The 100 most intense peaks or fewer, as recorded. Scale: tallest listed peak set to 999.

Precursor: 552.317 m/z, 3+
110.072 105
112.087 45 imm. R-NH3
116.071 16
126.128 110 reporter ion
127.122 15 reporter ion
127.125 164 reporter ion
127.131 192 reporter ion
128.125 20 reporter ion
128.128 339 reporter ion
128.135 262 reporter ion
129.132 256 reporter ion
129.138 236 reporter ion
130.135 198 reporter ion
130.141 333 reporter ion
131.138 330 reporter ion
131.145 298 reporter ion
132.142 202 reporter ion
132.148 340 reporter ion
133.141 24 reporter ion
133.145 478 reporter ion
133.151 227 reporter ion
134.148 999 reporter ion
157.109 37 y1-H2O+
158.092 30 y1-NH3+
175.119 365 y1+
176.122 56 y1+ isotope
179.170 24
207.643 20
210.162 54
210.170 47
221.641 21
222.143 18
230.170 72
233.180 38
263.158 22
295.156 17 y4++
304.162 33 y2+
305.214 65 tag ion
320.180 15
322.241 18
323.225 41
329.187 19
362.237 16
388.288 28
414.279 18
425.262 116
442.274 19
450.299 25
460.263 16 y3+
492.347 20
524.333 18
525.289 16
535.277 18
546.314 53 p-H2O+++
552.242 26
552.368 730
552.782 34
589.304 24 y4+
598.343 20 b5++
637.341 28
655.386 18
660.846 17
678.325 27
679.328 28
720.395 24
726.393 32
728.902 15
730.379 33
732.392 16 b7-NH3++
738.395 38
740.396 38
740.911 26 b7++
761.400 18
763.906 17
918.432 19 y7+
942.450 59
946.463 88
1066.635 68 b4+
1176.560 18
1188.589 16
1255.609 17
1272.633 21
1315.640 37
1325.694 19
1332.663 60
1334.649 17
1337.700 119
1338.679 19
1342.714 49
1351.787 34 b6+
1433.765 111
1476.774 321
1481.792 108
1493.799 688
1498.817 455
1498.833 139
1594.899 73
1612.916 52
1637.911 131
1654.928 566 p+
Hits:
  [TMTpro]-K[TMTpro]AEEERER, 0.90
Modified residues: a TMTpro tag on the N-terminus and a TMTpro tag on K1
Chemical formula: C57[13C]14H121N17[15N]4O23
Calculated monoisotopic mass: 1653.9295 Da
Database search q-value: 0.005
Organism: Python bivittatus
Measured neutral mass: 1653.929 Da
Order not fixed by the main ion series: A2-E4

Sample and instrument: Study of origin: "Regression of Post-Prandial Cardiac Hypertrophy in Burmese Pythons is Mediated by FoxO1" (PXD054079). Source species: Python bivittatus. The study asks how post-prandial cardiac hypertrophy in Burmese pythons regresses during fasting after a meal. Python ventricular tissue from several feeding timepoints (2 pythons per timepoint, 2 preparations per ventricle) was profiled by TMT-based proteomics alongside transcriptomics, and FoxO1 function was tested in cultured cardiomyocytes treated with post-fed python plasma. Experimental condition: material: heart ventricle tissue; mixed: pooled feeding timepoints (TMT multiplex). Protease for the digest: trypsin. Acquisition instrument: Q Exactive HF-X. These are deconvoluted peaks, so an ion of higher charge, the precursor included, can appear at its 1+ m/z.